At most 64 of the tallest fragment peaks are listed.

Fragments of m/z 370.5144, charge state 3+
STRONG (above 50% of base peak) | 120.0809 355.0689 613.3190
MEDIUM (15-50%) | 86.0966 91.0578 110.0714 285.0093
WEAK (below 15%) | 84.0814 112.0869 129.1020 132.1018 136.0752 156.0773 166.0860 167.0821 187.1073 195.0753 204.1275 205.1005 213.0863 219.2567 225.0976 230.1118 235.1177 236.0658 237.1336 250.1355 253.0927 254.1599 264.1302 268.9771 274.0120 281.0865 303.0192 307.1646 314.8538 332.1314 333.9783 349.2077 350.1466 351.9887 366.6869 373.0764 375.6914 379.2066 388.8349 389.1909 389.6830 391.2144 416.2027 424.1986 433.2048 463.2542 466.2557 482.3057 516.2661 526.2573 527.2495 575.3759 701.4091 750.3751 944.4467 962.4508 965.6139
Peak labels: 166.0860 = y1 | 379.2066 = y3 | 516.2661 = y4 | 613.3190 = y5 | 307.1646 = y5++ | 750.3751 = y6 | 375.6914 = y6++ | 433.2048 = y7++ | 962.4508 = y8 | 944.4467 = b8 | 424.1986 = y7-H2O++ | 213.0863 = int PD | 225.0976 = int DH-CO | 235.1177 = int HP | 253.0927 = int DH | 350.1466 = int PDH | 110.0714 = imm(H) | 112.0869 = imm(R-NH3) | 120.0809 = imm(F)
Candidates:
1) FPDHPHRGF (near certain)
Modifications: none
Theoretical neutral mass: 1108.5203 Da
Error: +1.0 ppm
Explained intensity: 52%
Source protein: Pirin (PIR, O00625)
Residues: 53-61
Neutral mass: 1108.521 Da
Order not shown by the fragments: R7-G8

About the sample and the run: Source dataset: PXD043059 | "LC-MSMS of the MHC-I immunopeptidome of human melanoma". Sample organism: Homo sapiens. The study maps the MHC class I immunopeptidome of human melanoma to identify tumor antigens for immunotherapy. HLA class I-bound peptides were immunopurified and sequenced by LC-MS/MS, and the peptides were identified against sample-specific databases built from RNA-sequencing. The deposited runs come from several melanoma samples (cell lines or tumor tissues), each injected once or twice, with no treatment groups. Sample details: extract: MHC class I immunoprecipitated peptides. Digestion protocol: none (no protease). The mass spectrometer used for acquisition was orbitrap.